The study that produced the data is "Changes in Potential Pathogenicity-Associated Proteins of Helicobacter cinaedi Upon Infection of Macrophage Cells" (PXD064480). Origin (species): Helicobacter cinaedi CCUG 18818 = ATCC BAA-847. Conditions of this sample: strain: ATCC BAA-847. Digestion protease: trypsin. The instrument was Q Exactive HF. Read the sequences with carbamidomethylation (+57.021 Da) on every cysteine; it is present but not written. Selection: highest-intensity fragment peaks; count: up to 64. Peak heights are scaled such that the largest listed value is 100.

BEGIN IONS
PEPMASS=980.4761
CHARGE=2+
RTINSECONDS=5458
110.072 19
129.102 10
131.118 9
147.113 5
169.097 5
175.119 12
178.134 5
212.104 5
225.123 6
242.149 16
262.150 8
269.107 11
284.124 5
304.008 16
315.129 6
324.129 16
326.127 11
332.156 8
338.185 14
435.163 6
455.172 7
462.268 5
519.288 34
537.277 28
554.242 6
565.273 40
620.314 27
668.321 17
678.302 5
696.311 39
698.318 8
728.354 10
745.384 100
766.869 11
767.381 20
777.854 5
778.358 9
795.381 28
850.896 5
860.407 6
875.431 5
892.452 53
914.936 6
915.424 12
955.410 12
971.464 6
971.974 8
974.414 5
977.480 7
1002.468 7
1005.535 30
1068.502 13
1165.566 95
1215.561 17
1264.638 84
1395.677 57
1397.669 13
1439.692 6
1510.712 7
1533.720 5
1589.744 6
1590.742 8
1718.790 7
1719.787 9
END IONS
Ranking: {"LQEGHMVCLFPEGSISR": 0.99}
Modified residues: only the fixed ones | Molecular formula: C84H134N24O26S2 | Calculated monoisotopic mass: 1958.9343 Da | Error: +1.7 ppm | Residues whose order the peaks leave open: L1-Q2, P11-E12, S14-I15
Identified fragments:
y1: 175.119
y2: 262.150
y4: 462.268
y5: 519.288
y7: 745.384
y8: 892.452
y9: 1005.535
y10: 1165.566
y11: 1264.638
y12: 1395.677
y13^2+: 766.869
y14: 1589.744
y15: 1718.790
b2: 242.149
b5: 565.273
b6: 696.311
b7: 795.381
b8: 955.410
b9: 1068.502
b10: 1215.561
y7-NH3: 728.354
y8-NH3: 875.431
y15-H2O^2+: 850.896
y16-H2O^2+: 914.936
y16-NH3^2+: 915.424
b2-NH3: 225.123
b6-H2O: 678.302
b7-NH3: 778.358
a5: 537.277
a6: 668.321
a7: 767.381
prec-H2O^2+: 971.464
int(HM): 269.107
int(PEG): 284.124
int(QEG): 315.129
int(EGH): 324.129
int(GHM): 326.127
int(EGHM): 455.172
H immonium: 110.072
prec-H2O^2+ M+1: 971.974
y14 M+1: 1590.742
y15 M+1: 1719.787